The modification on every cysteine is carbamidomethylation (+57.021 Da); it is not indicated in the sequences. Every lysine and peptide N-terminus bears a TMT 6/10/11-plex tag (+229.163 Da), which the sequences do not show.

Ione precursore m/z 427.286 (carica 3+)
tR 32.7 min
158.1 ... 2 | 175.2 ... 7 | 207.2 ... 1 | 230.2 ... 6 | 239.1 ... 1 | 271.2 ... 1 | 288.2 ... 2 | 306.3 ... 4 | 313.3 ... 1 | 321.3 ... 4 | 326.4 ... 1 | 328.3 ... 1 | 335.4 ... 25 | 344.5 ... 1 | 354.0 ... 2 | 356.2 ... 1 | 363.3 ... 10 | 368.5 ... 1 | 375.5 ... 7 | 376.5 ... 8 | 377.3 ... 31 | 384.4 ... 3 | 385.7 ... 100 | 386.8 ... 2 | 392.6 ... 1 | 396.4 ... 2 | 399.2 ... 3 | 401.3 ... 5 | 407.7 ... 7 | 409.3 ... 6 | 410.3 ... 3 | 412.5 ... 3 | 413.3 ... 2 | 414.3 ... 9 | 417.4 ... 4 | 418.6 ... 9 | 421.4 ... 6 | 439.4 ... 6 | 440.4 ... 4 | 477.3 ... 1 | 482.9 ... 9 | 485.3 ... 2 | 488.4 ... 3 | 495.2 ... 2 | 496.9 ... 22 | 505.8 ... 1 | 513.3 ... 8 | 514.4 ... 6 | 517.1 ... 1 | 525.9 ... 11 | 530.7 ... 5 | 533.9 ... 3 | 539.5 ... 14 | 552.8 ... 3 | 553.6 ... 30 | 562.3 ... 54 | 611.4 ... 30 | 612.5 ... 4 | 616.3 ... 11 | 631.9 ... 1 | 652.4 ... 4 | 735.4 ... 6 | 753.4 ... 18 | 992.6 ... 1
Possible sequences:
  PSVRPLLLR 99%
PTMs: only the fixed ones; Molecular formula: C56[13C]4H107N16[15N]O13; Theoretical neutral mass: 1278.8339 Da; Intensity explained: 28%; Protein match: Phospholipid-transporting ATPase 11C (Atp11c, Q9QZW0); Residues: 1112-1120; Observed mass: 1278.836 Da
Fragment ions: y1 +R at 175.2 | y3 +LL at 401.3 | y5 +PL at 611.4 | y5²⁺ at 306.3 | b2 +PS at 414.3 | b3 +V at 513.3 | b4²⁺ +R at 335.4 | b7²⁺ +PLL at 496.9 | b8²⁺ +L at 553.6 | b2-H2O at 396.4 | b4-NH3 at 652.4 | y5 M+1 at 612.5

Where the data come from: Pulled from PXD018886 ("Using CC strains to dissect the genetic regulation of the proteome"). Taxonomy: Mus musculus. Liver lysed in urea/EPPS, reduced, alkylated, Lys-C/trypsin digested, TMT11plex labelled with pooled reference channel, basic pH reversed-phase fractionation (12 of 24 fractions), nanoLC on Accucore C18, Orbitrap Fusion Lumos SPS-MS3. Protein digestion was performed with trypsin. Mass spectrometer Orbitrap Fusion Lumos, fragmentation CID. Expect fragment mass errors of up to 0.5 m/z.